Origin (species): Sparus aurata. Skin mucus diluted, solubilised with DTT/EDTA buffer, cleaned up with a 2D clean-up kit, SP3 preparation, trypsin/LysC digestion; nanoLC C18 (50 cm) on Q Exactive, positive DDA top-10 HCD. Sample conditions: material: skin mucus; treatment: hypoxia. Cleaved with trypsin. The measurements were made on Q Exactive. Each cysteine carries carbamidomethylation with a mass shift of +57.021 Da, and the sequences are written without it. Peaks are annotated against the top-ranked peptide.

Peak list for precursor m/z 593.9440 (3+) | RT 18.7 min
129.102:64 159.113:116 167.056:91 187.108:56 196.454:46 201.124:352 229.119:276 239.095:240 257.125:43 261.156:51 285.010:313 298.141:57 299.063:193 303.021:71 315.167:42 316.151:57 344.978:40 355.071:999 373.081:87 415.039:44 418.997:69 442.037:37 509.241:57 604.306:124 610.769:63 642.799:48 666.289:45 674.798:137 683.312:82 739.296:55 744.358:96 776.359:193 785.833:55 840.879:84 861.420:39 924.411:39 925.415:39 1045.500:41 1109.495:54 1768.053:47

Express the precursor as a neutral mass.
The m/z less the proton mass (1.00728), all multiplied by 3, is 1778.810 Da.

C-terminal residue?
Lysine [K].

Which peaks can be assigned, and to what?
{"y1-H2O": 129.10, "a2": 201.12, "b2": 229.12, "y2": 261.16, "b3-H2O": 298.14, "int(SVQ)": 315.17, "b3": 316.15, "y4": 509.24, "y11-NH3 2+": 610.77, "y12-NH3 2+": 674.80, "y12 2+": 683.31, "y6": 739.30, "y14-CH4SO 2+": 744.36, "y14 2+": 776.36, "y15 2+": 840.88, "y8": 924.41, "y8 iso1": 925.42, "y10-CH4SO": 1045.50, "y10": 1109.50}

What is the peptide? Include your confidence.
VESVQQNAGKDDTM(+15.99)NK (confidence 99%)

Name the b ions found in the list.
b2 and b3.

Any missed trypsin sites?
Missed after K10; count 1.